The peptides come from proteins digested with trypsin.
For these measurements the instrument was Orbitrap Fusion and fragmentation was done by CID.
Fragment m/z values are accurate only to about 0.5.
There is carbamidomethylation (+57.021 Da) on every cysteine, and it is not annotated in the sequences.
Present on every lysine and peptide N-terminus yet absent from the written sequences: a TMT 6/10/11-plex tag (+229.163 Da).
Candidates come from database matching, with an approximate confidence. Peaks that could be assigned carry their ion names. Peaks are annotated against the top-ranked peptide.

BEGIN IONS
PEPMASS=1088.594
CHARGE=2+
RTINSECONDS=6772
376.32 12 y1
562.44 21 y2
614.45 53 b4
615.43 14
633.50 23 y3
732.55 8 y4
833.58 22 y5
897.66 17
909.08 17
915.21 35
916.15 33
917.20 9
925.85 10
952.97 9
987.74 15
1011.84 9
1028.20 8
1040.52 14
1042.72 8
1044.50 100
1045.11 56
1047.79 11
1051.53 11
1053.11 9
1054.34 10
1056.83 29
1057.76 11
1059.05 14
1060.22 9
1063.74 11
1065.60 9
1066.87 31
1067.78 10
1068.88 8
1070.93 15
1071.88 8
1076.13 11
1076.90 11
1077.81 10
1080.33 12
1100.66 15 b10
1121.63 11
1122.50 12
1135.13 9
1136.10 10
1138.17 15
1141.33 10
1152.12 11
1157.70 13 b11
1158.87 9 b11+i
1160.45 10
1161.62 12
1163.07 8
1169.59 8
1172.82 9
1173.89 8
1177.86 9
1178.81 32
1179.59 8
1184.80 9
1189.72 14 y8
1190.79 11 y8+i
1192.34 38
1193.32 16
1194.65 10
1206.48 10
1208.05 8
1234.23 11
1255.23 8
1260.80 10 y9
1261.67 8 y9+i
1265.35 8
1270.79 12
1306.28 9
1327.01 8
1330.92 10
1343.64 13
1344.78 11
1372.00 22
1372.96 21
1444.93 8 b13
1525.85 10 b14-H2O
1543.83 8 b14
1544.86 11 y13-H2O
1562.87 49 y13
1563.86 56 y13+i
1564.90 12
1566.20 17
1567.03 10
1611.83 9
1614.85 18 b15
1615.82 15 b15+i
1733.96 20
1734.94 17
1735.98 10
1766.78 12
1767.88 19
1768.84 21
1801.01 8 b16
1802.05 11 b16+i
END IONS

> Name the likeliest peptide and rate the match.
PATDGSGTALGWTVAWK
ID confidence: confident, 99%

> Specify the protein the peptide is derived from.
Streptavidin (P22629, Streptomyces avidinii), residues 88 to 104.

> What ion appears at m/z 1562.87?
The signal at m/z 1562.87 corresponds to y13, namely the last 13 residues (GSGTALGWTVAWK), charge 1+.

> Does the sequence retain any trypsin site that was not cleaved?
Count: 0.

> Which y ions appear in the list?
y1, y2, y3, y4, y5, y8, y9 and y13.